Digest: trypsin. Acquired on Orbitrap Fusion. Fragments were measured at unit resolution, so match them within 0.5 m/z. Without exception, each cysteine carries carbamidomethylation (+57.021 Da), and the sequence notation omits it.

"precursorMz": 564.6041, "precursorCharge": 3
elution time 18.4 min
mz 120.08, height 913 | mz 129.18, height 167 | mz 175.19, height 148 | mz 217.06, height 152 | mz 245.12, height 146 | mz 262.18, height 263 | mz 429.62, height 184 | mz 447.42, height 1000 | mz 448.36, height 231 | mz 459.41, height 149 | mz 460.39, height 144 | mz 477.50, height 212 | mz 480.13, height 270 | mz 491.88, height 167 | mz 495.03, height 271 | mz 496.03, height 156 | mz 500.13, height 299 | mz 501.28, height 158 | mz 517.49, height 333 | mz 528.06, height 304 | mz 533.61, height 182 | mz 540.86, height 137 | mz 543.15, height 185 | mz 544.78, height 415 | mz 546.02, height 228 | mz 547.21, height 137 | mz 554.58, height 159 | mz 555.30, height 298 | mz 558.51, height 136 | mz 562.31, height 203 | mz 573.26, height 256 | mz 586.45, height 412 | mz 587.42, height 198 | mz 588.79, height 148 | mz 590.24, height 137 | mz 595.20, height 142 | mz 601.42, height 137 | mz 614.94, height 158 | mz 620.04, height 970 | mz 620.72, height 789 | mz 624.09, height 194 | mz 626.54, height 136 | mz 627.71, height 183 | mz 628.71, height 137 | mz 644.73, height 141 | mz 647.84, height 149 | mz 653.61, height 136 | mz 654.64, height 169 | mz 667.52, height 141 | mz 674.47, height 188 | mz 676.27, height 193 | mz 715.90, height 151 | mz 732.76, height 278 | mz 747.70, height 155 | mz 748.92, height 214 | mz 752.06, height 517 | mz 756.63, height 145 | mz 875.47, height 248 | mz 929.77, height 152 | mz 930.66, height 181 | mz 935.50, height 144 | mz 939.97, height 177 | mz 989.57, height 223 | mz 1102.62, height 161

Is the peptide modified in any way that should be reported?
No modifications to list.

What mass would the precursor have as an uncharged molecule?
1690.790 Da, found by subtracting 1.00728 from the m/z and multiplying the difference by 3.

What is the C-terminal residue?
Lysine, written K.

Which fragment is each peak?
120.08 = imm(F); 129.18 = y1-H2O; 245.12 = b2-NH3 or y2-NH3; 262.18 = y2 or b2; 500.13 = y4; 573.26 = b5-NH3; 590.24 = b5; 674.47 = y6; 715.90 = y13^2 or b13^2; 875.47 = y8; 989.57 = y9; 1102.62 = y10

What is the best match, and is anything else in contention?
#1 FNNTILNSNSSTHDK [confident, 99%]